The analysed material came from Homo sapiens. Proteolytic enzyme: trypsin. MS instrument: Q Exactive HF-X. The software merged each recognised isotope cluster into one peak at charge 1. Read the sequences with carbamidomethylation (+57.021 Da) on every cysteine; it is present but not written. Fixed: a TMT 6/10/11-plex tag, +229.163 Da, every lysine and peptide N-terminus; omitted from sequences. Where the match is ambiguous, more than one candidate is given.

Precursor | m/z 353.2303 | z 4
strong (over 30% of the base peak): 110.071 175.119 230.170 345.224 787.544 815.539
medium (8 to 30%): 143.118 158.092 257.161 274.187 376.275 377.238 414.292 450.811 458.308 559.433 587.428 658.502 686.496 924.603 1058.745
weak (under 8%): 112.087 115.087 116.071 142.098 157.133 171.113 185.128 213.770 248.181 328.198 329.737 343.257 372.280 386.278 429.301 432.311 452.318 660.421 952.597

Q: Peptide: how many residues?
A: Its length is 8 residues.

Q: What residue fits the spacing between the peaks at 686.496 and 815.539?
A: Observed difference: 129.043. Matching residue: glutamate (E). Residue mass: 129.043.

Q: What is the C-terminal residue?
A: R, that is, arginine.

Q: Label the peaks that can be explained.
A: 175.119 (y1 +R), 274.187 (y2 +V), 345.224 (y3 +A), 458.308 (y4 +L), 587.428 (b1 +K), 686.496 (b2 +V), 815.539 (b3 +E), 952.597 (b4 +H), 158.092 (y1-NH3), 257.161 (y2-NH3), 328.198 (y3-NH3), 559.433 (a1), 658.502 (a2), 787.544 (a3), 924.603 (a4), 143.118 (internal AV-CO), 157.133 (internal LA-CO), 171.113 (internal AV), 185.128 (internal LA), 110.071 (imm(H)), 112.087 (imm(R-NH3)), 230.170 (intact tag)

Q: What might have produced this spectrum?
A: KVEHLAVR (99%)

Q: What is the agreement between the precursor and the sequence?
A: A theoretical m/z of 353.2303 puts the error at +0.1 ppm.

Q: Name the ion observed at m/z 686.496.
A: The m/z 686.496 peak is b2, meaning the first 2 residues (KV), charge 1+.